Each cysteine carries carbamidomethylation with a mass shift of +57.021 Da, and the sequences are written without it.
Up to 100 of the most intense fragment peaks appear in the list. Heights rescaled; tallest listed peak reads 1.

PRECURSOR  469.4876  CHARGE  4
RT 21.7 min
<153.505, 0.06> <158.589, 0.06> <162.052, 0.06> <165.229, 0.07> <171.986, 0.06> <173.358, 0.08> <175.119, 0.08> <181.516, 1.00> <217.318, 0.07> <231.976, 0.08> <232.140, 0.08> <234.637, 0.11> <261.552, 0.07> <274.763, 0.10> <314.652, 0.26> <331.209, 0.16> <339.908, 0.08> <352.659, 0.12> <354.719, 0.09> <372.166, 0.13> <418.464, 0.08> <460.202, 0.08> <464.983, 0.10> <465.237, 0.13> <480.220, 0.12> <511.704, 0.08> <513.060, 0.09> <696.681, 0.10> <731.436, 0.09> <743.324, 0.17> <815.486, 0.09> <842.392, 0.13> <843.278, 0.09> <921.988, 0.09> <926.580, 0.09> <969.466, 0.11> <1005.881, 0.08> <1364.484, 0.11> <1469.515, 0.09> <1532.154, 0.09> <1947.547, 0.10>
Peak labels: 175.119 = y1 | 232.140 = y2 | 234.637 = y4++ | 314.652 = y5++ | 331.209 = y3 | 352.659 = b8-H2O++ | 372.166 = y6++ | 464.983 = precursor-H2O++++ | 465.237 = precursor-H2O++++ M+1 | 480.220 = b6-H2O | 743.324 = y6 | 842.392 = y7
Proposed peptides: {"QGGGPTHSVLVVDCHVGR": "good, 90%"}
Mods: only the fixed ones; Formula: C78H127N27O25S; Theoretical neutral mass: 1873.9217 Da; Share of listed intensity explained: 32%; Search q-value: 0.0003; Neutral mass: 1873.921 Da

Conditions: Sample from Chlamydomonas reinhardtii. Recorded for this sample: strain: CC-4422 (dhc1b-3, mt+); genotype: dhc1b-3 temperature-sensitive dynein-2 heavy chain mutant; material: cilia; treatment: 34 °C for 10 hours, in situ DSSO cross-linking; medium: Tris-acetate-phosphate (TAP); extract: DSSO cross-linked peptides, size exclusion chromatography fraction; fraction: SEC C4. The proteins underwent trypsin digestion. Acquisition was done on Orbitrap Eclipse.